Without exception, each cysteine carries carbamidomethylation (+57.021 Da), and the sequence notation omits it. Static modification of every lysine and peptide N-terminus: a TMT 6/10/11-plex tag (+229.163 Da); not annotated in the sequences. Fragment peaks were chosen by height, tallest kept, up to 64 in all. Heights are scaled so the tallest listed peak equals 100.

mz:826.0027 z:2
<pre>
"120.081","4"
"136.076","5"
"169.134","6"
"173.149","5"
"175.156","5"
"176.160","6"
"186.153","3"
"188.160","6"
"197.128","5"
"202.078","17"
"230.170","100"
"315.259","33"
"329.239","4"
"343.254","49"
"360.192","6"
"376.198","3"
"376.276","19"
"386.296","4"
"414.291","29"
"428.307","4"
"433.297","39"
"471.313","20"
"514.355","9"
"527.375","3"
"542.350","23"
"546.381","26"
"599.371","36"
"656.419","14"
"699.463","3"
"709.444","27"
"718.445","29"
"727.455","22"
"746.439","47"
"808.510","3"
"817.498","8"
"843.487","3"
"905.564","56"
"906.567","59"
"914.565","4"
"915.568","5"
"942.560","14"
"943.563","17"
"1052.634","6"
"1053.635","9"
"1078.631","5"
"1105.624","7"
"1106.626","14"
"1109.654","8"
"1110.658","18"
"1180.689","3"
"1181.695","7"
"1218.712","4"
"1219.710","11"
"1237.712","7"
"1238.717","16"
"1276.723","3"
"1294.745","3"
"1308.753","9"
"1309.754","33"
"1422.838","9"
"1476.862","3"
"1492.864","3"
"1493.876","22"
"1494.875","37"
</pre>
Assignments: Imm-F = 120.081; Imm-Y = 136.076; int PV-CO = 169.134; int PV = 197.128; tag ion = 230.170; a1 = 315.259; b1 = 343.254; int PVY = 360.192; y1 = 376.276; a2 = 386.296; b2 = 414.291; y2 = 433.297; b3 = 471.313; a4 = 514.355; b4 = 542.350; y3 = 546.381; b5 = 599.371; y4 = 709.444; a6 = 718.445; b6 = 746.439; y5 = 808.510; b7 = 843.487; y6 = 905.564; y6 M+1 = 906.567; a8 = 914.565; a8 M+1 = 915.568; b8 = 942.560; y7 = 1052.634; b9 = 1105.624; y8 = 1109.654; y9 = 1180.689; b10 = 1218.712; y10 = 1237.712; y11 = 1308.753
Putative peptide: IAGAGFPVYLGK
Assignment confidence: 0.99
Modified residues: only the fixed ones; Error: -0.1 ppm; Share of listed intensity explained: 69%; Measured neutral mass: 1649.991 Da; Stretches of unproven order: none

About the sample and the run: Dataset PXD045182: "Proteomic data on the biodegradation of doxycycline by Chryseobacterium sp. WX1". Material from Chryseobacterium sp. P567 was analysed. Recorded for this sample: strain: WX1; material: cells; time: 24 h; medium: doxycycline degradation medium. Proteins were subjected to digestion with trypsin. Which instrument and fragmentation? Orbitrap Exploris 480 and HCD.